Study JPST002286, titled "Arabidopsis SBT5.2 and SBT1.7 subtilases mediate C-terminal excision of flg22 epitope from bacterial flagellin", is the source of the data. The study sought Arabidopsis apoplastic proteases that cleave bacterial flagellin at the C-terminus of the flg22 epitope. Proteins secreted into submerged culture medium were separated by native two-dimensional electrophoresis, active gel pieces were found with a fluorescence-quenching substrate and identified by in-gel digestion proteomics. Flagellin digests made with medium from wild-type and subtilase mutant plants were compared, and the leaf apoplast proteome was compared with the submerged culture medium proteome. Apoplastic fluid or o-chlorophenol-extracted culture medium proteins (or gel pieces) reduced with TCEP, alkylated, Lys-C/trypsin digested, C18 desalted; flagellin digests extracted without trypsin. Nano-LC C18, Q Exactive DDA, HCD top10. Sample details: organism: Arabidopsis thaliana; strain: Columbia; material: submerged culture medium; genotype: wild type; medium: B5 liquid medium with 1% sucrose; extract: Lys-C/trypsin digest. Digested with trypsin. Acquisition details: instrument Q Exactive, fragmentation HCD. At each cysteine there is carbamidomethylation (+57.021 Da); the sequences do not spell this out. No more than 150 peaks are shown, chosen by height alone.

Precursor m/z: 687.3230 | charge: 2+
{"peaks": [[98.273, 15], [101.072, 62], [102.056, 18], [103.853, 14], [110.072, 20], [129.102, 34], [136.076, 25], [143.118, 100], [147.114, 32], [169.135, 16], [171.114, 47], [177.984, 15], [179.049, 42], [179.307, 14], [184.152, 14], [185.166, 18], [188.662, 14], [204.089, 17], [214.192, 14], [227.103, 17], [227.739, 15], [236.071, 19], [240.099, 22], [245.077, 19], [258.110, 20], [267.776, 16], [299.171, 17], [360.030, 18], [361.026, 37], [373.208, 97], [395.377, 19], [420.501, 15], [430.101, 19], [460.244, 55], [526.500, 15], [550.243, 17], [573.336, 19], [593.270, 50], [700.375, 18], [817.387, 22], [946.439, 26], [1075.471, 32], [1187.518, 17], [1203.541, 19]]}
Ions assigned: y1 (147.114); y3 (373.208); y4 (460.244); y5 (573.336); y7 (817.387); y8 (946.439); y9 (1075.471); y10 (1203.541); b2 (171.114); b3 (299.171); y1-H2O (129.102); y10-H2O^2 (593.270); a2 (143.118); int. PE (227.103); int. QE-H2O (240.099); int. ED (245.077); int. QE (258.110); Q immonium (101.072); E immonium (102.056)
Best match: AVQEEDELSPEK, probability 0.99
PTMs: none
Precursor mass error: -3.2 ppm
Bonds covered: 8 of 11
Order not shown by the fragments: A1-V2, D6-E7, P10-E11